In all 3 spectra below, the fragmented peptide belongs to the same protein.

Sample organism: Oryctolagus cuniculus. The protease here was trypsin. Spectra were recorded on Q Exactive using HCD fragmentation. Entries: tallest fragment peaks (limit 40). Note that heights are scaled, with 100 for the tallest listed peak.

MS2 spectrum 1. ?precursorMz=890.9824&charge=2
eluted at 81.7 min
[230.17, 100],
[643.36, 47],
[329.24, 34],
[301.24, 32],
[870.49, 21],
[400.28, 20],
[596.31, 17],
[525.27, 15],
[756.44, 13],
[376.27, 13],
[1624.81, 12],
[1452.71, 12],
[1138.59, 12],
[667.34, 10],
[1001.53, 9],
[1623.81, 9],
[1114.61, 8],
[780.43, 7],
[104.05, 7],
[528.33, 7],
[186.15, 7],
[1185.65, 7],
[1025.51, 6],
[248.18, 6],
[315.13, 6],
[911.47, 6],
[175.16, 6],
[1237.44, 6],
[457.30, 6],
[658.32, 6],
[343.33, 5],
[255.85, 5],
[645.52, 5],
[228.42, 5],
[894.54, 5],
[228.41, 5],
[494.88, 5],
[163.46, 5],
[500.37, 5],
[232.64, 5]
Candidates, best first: {"(tmt)-VAGADINMLAAC(mmts)K(tmt)": "almost certain"}
Peak annotations:
376.27,y1
525.27,y2
596.31,y3
667.34,y4
780.43,y5
911.47,y6
1025.51,y7
1138.59,y8
1452.71,y12
329.24,b1
400.28,b2
457.30,b3
528.33,b4
643.36,b5
756.44,b6
870.49,b7
1001.53,b8
1114.61,b9
1185.65,b10
301.24,a1
315.13,internal AGAD
104.05,imm M
230.17,cleaved tag

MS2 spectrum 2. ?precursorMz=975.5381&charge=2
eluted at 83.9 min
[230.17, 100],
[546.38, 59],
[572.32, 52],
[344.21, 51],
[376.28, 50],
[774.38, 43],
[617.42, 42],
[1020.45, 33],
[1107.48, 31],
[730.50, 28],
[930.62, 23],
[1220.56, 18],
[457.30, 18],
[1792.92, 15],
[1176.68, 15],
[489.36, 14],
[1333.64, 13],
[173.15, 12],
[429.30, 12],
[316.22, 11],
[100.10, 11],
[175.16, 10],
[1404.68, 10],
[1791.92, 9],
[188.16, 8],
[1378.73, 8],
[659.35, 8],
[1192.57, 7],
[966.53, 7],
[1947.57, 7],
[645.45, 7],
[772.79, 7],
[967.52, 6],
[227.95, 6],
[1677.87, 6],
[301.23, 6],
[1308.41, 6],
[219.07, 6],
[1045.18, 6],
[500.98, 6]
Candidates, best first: {"(tmt)-NLN(deam)SDMDSILAGLK(tmt)": "almost certain"}
Peak annotations:
376.28,y1
489.36,y2
546.38,y3
617.42,y4
730.50,y5
930.62,y7
1176.68,y9
1378.73,y11
344.21,b1
457.30,b2
572.32,b3
659.35,b4
774.38,b5
1020.45,b7
1107.48,b8
1220.56,b9
1333.64,b10
1404.68,b11
316.22,a1
429.30,a2
1192.57,a9
966.53,parent-H2O^2
230.17,cleaved tag

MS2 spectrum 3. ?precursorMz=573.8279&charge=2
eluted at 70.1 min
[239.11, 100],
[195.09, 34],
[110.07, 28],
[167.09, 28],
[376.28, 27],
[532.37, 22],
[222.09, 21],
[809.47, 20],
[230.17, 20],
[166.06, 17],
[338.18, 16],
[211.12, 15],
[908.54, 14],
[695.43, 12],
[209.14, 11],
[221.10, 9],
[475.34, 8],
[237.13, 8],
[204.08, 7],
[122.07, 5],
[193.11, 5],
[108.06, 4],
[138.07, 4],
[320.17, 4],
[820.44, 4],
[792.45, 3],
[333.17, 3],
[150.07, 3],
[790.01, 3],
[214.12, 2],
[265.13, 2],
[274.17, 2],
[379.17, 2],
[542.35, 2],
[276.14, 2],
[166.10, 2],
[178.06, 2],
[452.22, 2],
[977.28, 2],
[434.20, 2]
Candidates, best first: {"THVNYGVK(tmt)": "almost certain"}
Peak annotations:
376.28,y1
475.34,y2
532.37,y3
695.43,y4
809.47,y5
908.54,y6
239.11,b2
338.18,b3
452.22,b4
792.45,y5-NH3
221.10,b2-H2O
320.17,b3-H2O
211.12,a2
209.14,internal HV-CO
214.12,internal VN
237.13,internal HV
434.20,internal VNYG
110.07,imm H
230.17,cleaved tag

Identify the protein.
Trifunctional enzyme subunit alpha, mitochondrial (HADHA, G1SXX5).

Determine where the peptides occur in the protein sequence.
THVNYGVK (39-46), VAGADINMLAACK (99-111), NLNSDMDSILAGLK (647-660).

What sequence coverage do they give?
Coverage 4% (35/797 residues).